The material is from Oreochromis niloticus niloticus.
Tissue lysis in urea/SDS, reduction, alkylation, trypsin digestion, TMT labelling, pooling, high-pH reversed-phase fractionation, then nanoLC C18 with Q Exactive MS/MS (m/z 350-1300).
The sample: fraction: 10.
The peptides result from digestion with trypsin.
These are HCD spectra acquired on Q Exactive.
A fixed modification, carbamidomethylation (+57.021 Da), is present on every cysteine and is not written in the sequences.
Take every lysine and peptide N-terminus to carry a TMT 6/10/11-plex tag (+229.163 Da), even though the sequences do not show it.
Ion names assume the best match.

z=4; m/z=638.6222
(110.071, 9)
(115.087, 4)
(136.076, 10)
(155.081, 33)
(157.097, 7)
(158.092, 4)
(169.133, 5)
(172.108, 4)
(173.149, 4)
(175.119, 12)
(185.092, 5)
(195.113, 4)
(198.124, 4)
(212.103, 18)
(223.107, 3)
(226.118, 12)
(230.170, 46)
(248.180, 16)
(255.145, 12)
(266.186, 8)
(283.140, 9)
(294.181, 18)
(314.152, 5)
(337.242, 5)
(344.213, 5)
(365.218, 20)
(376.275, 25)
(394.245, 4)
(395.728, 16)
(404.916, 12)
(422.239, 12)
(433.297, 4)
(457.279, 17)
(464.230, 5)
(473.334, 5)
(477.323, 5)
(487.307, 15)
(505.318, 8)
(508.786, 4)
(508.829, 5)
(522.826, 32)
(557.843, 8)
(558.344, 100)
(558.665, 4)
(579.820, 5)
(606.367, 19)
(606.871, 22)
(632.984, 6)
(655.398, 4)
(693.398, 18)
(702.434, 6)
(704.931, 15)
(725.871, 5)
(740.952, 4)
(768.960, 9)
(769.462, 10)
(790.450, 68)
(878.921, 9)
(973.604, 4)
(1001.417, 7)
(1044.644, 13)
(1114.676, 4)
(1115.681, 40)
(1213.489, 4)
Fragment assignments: 155.08 [internal-GP] | 157.10 [internal-PS-CO] | 185.09 [internal-PS] | 195.11 [internal-PP] | 212.10 [internal-GPG] | 226.12 [internal-AGP] | 230.17 [cleaved tag] | 283.14 [internal-AGPG] | 294.18 [internal-PPV] | 365.22 [internal-APPV] | 376.28 [y(1)+] | 395.73 [y(5)++] | 422.24 [y(6)-H2O++] | 487.31 [b(5)++] | 505.32 [y(2)+] | 522.83 [b(6)++] | 558.34 [b(7)++] | 606.37 [y(3)+] | 606.87 [b(8)++] | 655.40 [b(9)++] | 693.40 [y(4)+] | 704.93 [b(10)++] | 768.96 [b(12)++] | 769.46 [b(12)++ 13C] | 790.45 [y(5)+] | 973.60 [b(5)+] | 1044.64 [b(6)+] | 1115.68 [b(7)+]
What it could be:
- KVESAAAPPVAGPGAPSTEK: 0.99
Mods: only the fixed ones; Molecular formula: C105[13C]12H194N25[15N]3O34; Theoretical neutral mass: 2550.4626 Da; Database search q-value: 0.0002; Source protein: Calpastatin (cast, A0A669BSY3); Location: 556-575